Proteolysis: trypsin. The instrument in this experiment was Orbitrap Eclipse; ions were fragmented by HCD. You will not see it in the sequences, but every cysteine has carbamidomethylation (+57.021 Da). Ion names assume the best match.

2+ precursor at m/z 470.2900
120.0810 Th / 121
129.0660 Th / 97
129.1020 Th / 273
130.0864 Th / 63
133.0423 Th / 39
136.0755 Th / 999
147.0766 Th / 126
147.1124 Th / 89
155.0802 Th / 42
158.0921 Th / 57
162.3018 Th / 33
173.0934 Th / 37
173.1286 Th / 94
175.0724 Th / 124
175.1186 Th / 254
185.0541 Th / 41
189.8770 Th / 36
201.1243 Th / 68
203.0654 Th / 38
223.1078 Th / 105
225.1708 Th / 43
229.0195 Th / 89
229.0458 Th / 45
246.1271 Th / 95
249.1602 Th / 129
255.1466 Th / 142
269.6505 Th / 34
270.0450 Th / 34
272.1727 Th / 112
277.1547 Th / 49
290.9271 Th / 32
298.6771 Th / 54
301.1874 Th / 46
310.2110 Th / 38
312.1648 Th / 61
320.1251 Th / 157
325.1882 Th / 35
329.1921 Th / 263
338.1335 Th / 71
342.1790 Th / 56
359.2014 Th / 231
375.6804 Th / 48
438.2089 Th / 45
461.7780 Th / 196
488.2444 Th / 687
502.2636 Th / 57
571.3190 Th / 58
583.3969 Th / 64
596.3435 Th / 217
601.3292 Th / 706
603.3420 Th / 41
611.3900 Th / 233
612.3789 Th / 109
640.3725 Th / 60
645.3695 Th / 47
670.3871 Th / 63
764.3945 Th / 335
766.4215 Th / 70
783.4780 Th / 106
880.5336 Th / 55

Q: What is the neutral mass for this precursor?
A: 938.565 Da, which is the difference m/z − 1.00728 multiplied by 2.

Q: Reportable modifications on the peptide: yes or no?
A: The answer is no.

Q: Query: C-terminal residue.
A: R, arginine.

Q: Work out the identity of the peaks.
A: 175.1186 -> y1, 329.1921 -> y3, 571.3190 -> y5, 670.3871 -> y6, 783.4780 -> y7, 611.3900 -> b5, 158.0921 -> y1-NH3, 312.1648 -> y3-NH3, 277.1547 -> y5-H2O++, 461.7780 -> p-NH3++

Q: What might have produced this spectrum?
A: RLVLEPGR
Confidence: 98%
Apparently also in the isolation window: SSYLESPR/2 at m/z 469.73, with 175.0724 -> b2, 272.1727 -> y2, 338.1335 -> b3, 359.2014 -> y3, 488.2444 -> y4, 601.3292 -> y5, 764.3945 -> y6